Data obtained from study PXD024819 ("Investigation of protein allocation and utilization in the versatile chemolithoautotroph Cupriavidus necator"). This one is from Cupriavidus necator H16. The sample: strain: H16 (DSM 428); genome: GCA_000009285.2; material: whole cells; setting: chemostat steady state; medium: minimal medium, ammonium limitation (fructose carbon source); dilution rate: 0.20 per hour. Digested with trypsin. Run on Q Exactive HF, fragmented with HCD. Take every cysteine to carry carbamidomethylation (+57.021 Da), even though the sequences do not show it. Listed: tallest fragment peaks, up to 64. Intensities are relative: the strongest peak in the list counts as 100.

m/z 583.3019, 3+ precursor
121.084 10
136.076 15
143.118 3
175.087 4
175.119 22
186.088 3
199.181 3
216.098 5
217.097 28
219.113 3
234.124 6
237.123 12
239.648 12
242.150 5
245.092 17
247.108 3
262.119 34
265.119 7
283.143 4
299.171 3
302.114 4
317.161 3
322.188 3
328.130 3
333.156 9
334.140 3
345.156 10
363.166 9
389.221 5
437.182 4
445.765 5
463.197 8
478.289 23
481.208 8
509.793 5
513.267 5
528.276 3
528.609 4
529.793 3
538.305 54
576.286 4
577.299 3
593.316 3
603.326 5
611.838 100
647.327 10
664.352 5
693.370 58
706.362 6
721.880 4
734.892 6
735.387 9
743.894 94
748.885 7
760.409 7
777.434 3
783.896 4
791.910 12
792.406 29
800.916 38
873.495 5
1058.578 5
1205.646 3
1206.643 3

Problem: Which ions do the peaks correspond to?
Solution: 175.119 = y1 +R, 478.289 = y3 +FR, 239.648 = y3²⁺, 593.316 = y4 +D, 664.352 = y5 +A, 777.434 = y6 +L, 389.221 = y6²⁺, 445.765 = y7²⁺ +L, 509.793 = y8²⁺ +Q, 538.305 = y9²⁺ +G, 611.838 = y10²⁺ +F, 693.370 = y11²⁺ +Y, 743.894 = y12²⁺ +T, 800.916 = y13²⁺ +N, 262.119 = b2 +FN, 363.166 = b3 +T, 576.286 = y4-NH3, 647.327 = y5-NH3, 760.409 = y6-NH3, 873.495 = y7-NH3, 1058.578 = y9-NH3, 529.793 = y9-NH3²⁺, 1205.646 = y10-NH3, 603.326 = y10-NH3²⁺, 734.892 = y12-H2O²⁺, 735.387 = y12-NH3²⁺, 791.910 = y13-H2O²⁺, 792.406 = y13-NH3²⁺, 245.092 = b2-NH3, 345.156 = b3-H2O, 234.124 = a2, 577.299 = parent-H2O³⁺, 186.088 = int. GQ, 216.098 = int. NT, 237.123 = int. TY-CO, 242.150 = int. QL, 247.108 = int. TY-H2O, 265.119 = int. TY, 299.171 = int. GQL, 333.156 = int. FGQ, 334.140 = int. ADF, 136.076 = imm. Y, 1206.643 = y10-NH3 13C

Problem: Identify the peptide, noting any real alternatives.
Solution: FNTYFGQLLADFRR (high, 99%)

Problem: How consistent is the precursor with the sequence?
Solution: Theoretical m/z 583.3020; mass error -0.2 ppm.

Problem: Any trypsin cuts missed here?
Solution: Yes: after R13 (1 in all).